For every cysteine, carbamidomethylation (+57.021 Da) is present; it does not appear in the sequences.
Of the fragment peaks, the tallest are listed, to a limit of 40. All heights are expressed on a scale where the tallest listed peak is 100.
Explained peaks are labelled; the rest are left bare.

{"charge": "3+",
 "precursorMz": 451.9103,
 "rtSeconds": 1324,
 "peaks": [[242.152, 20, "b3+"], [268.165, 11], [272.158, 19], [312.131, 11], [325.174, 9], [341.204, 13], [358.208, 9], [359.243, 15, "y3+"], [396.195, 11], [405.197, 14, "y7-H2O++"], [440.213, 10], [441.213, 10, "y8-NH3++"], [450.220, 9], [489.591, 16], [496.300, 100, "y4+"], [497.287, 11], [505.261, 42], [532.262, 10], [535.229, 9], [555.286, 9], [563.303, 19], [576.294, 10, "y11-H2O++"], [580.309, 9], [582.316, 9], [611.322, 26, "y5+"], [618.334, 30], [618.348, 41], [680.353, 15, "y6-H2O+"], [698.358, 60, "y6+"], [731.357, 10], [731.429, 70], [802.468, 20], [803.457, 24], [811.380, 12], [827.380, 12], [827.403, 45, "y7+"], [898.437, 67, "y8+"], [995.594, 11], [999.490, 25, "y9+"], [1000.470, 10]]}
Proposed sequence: AIGITAESN(deam)HALR 0.99
Modified residues: deamidation on N9
Calculated mass: 1352.7048 Da
Error: +3.1 ppm
Intensity explained: 46%
Backbone bonds with an ion: 8 of 12
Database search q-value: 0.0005
From protein: Phospho-2-dehydro-3-deoxyheptonate aldolase (dhs, Q57DB6)
Organism: Brucella abortus

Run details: Sample origin: Brucella abortus. Recorded for this sample: material: cell lysate; extract: Strep-tag affinity pull-down of MpcA (MagStrep XT beads). enzyme=trypsin. Spectrometer: timsTOF Pro.